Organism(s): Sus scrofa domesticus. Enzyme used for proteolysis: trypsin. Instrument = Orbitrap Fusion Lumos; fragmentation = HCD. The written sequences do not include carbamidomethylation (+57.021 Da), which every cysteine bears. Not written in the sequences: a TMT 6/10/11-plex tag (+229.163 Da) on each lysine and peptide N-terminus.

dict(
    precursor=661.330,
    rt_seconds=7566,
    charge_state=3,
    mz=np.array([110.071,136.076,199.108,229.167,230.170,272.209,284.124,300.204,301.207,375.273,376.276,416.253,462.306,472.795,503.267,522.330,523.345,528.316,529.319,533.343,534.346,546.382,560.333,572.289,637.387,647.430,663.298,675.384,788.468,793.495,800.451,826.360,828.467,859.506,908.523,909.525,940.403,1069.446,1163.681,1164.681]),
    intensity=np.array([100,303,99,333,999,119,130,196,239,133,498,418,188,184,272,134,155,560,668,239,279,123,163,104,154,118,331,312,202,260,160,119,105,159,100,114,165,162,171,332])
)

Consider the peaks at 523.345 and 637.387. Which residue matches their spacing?
Gap 114.042: asparagine (N), residue mass 114.043.

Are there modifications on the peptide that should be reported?
The answer is no.

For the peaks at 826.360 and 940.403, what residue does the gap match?
Spacing 114.043 -> asparagine (N), residue mass 114.043.

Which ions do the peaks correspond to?
376.276: y1 +K; 523.345: y2 +F; 637.387: y3 +N; 800.451: y4 +Y; 503.267: b3 +SAD; 663.298: b4 +C; 826.360: b5 +Y; 940.403: b6 +N; 1069.446: b7 +E; 136.076: immonium Y; 230.170: intact tag

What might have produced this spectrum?
SADCYNEIYNFK [99%]
Further peaks fit a co-eluting peptide: ALDFIASK/2 at m/z 661.91, with 529.319: b3; 534.346: y3; 647.430: y4; 909.525: y6